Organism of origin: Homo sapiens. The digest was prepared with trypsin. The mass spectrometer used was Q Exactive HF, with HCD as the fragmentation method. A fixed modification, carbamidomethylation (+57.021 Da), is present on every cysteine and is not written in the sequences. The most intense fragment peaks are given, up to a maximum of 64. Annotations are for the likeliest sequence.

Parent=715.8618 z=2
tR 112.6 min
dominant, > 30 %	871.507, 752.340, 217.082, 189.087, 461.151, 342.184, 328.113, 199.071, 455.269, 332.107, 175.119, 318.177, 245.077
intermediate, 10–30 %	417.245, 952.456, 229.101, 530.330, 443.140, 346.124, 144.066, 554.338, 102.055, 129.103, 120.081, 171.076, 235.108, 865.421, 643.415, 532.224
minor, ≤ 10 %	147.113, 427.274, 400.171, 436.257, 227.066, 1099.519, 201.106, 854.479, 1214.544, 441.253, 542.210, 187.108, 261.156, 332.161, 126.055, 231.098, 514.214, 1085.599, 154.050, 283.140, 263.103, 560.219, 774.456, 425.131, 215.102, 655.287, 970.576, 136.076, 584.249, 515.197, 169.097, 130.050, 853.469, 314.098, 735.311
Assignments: E immonium (102.055), y1-H2O (129.103), y1 (147.113), internal DV-CO (187.108), a2 (189.087), b2-H2O (199.071), internal PM-CO (201.106), internal DV (215.102), b2 (217.082), internal ED-H2O (227.066), internal PM (229.101), internal TE (231.098), internal ED (245.077), y2 (261.156), y3 (318.177), b3-H2O (328.113), internal PMI (342.184), b3 (346.124), y4 (417.245), y8^2+ (436.257), internal VPMI (441.253), b4-H2O (443.140), internal PMIL (455.269), b4 (461.151), y5 (530.330), a5 (532.224), b5-H2O (542.210), internal PMILV (554.338), b5 (560.219), y6 (643.415), y7 (774.456), y8-NH3 (854.479), y8 (871.507), y9 (970.576), y10 (1085.599)
Peptide: DTEDVPMILVGNK (99%)
Modifications: none; Backbone bonds with an ion: 11 of 12; Protein match: Ras-related protein Rap-1A (RAP1A, P62834); Residues: 105-117; Protein's organism: Homo sapiens; Residues whose order the peaks leave open: D1-T2
Another precursor seems to contribute: SEDFSLPAYMDR [z=2] - y1 (175.119), b3 (332.107), y4 (584.249), y5 (655.287), y6 (752.340), y7 (865.421), y8 (952.456), y9 (1099.519), y10 (1214.544)